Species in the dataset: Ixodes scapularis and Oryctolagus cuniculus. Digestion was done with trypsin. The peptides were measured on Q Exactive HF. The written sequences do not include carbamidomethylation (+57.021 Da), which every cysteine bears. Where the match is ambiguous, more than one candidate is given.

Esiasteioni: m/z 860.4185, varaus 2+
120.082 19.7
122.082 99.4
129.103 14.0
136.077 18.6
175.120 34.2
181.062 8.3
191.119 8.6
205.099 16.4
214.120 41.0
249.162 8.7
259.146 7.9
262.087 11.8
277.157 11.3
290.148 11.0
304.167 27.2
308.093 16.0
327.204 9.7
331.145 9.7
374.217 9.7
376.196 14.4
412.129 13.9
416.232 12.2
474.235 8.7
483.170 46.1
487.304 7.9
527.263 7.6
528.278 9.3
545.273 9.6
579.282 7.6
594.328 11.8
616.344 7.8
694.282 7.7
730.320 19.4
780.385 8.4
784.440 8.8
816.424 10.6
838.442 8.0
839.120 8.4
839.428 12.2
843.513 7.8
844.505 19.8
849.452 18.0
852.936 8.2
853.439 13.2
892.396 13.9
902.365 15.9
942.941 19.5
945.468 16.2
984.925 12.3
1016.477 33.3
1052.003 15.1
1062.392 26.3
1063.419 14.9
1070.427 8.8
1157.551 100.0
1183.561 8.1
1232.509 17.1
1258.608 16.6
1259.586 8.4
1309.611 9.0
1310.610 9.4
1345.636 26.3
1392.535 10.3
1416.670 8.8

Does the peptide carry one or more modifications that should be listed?
None to report.

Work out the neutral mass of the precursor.
The expression (m/z − 1.00728) × 2 evaluates to 1718.822 Da.

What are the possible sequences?
FGVASTPDEAEEIAQR - 0.99

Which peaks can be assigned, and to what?
y1 = 175.120 | y3 = 374.217 | y4 = 487.304 | y5 = 616.344 | y7 = 816.424 | y8 = 945.468 | y10 = 1157.551 | y10++ = 579.282 | y11 = 1258.608 | y12 = 1345.636 | y13 = 1416.670 | b2 = 205.099 | b3 = 304.167 | b6-H2O = 545.273 | imm. F = 120.082